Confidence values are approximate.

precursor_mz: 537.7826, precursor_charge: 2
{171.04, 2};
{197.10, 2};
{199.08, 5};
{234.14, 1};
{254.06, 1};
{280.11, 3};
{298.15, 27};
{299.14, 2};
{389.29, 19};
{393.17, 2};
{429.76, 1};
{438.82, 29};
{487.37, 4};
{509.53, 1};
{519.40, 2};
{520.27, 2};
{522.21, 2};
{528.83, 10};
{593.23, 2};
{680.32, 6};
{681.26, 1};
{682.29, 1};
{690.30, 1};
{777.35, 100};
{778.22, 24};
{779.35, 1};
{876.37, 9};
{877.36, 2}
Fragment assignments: y7 = 777.35, y8^2 = 438.82, b3 = 298.15, y7+i = 778.22, y7^2 = 389.29, p-H2O^2 = 528.83, y8 = 876.37, y6 = 680.32, b2 = 199.08, y9^2 = 487.37, b3-H2O = 280.11, y3 = 393.17, y8+i = 877.36, y5 = 593.23, y4 = 522.21, a2 = 171.04, y6+i = 681.26
Best hit: TPVPSAEAFR
Confidence: 99%
Other candidates: -
Mods: none
Calculated mass: 1073.5506 Da
Bond coverage: 7 of 9
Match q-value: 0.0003
Order not fixed by the main ion series: A8-R10

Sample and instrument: Experimental condition: run type: standard; material: synthetic tryptic peptide pool. Which instrument and fragmentation? Orbitrap Fusion ETD and CID. Fragment m/z values are accurate only to about 0.5. These are synthetic peptides, not a digest.